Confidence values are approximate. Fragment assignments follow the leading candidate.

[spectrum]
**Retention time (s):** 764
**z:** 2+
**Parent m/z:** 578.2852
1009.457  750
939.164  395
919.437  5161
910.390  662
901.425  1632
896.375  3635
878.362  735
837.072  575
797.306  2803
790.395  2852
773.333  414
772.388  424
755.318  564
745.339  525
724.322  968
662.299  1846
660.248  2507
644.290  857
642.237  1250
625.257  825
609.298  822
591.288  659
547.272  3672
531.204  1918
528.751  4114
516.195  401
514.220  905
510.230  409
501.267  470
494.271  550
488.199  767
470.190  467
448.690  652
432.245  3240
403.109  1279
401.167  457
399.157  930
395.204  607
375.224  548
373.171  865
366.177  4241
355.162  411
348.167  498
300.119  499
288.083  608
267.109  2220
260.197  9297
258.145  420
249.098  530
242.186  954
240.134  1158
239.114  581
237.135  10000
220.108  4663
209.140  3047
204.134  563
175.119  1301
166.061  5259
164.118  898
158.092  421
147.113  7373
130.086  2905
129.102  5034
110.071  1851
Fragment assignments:
110.071,imm. H
129.102,y1-H2O
130.086,y1-NH3
147.113,y1
209.140,a2
237.135,b2
239.114,internal HE-CO
240.134,internal EK-H2O
242.186,y2-H2O
249.098,internal HE-H2O
258.145,internal EK
260.197,y2
267.109,internal HE
288.083,internal DN(+0.98)G
348.167,b3-H2O
355.162,internal EKD-H2O
366.177,b3
373.171,internal EKD
375.224,y3
395.204,internal HEK
401.167,internal N(+0.98)GDI
403.109,internal DN(+0.98)GD
432.245,y4
448.690,b8++
488.199,internal EKDN(+0.98)
494.271,b4
510.230,internal HEKD
528.751,y9++
547.272,y5
591.288,b5-H2O
609.298,b5
644.290,y6-H2O
662.299,y6
724.322,b6
772.388,y7-H2O
790.395,y7
878.362,b8-H2O
896.375,b8
901.425,y8-H2O
919.437,y8
1009.457,b9
Possible sequences:
1. VHEKDN(+0.98)GDIK | near certain
Error: -0.8 ppm
Explained intensity: 75%
Backbone bonds with an ion: 9 of 9
Precursor neutral mass: 1154.556 Da

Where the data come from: The sample derives from Homo sapiens. Recorded for this sample: clinical group: histologically normal; time: adult; material: liver; extract: SDS-PAGE gel protein fractionation; method: gel fractionation, LTQ Orbitrap Elite; fraction: 19. Proteins were digested with trypsin. Fragmentation mode: HCD.